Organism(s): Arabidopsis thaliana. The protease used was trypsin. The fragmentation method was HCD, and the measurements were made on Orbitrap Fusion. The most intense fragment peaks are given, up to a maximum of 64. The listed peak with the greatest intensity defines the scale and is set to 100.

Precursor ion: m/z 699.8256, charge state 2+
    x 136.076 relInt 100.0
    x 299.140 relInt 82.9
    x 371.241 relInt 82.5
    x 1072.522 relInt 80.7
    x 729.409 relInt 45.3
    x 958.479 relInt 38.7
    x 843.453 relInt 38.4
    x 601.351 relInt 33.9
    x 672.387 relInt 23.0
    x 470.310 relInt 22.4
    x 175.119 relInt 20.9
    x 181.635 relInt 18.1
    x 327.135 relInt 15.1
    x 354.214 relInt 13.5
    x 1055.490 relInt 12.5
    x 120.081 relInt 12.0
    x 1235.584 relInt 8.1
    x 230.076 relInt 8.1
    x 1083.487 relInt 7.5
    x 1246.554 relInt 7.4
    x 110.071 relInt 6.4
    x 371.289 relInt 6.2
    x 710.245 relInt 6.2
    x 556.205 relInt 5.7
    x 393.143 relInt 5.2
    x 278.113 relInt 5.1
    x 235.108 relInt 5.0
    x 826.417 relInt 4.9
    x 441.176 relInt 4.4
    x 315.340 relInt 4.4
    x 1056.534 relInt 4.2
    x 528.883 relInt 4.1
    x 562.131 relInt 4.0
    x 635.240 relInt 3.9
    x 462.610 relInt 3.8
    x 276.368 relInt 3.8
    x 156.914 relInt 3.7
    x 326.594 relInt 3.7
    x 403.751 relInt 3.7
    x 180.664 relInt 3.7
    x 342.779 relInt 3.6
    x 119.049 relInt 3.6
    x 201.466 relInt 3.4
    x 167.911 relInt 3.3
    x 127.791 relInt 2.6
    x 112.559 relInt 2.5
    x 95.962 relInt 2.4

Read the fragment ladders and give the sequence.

The neutral mass is 1397.637 Da for the 2+ precursor at m/z 699.8256.

y ions, from the C-terminus, starting at water plus a proton (19.018):
y1 175.119: +156.101 = R
y3 371.241: +196.122 = perhaps P + V (order unknown)
y4 470.310: +99.069 = V
y5 601.351: +131.041 = M
y6 672.387: +71.036 = A
y7 729.409: +57.022 = G
y8 843.453: +114.044 = N
y9 958.479: +115.026 = D
y10 1072.522: +114.043 = N
y11 1235.584: +163.062 = Y
From the final y ion to the full peptide (MH+): 163.06 = Y

b ladder from the N-terminus, baseline proton = 1.007:
b2 327.135: +326.128 = a mass that would fit Y + Y
b3 441.176: +114.041 = N
b4 556.205: +115.029 = D

Putting the steps together: YYNDNGAMV(196.122 Da)R. This is not a full sequence.

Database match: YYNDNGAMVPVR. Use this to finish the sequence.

- PV: calculated 196.121, observed 196.122
Whole peptide: calculated 1397.640 Da, measured 1397.637.

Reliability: firm
Interpreted peaks: 136.076 (Y immonium); 299.140 (a(2)); 371.241 (y(3)); 1072.522 (y(10)); 729.409 (y(7)); 958.479 (y(9)); 843.453 (y(8)); 601.351 (y(5)); 672.387 (y(6)); 470.310 (y(4)); 175.119 (y(1)); 327.135 (b(2)); 354.214 (y(3)-17); 1055.490 (y(10)-17); 1235.584 (y(11)); 230.076 (ND internal); 710.245 (b(6)-17); 556.205 (b(4)); 393.143 (YND internal); 278.113 (YN internal); 441.176 (b(3))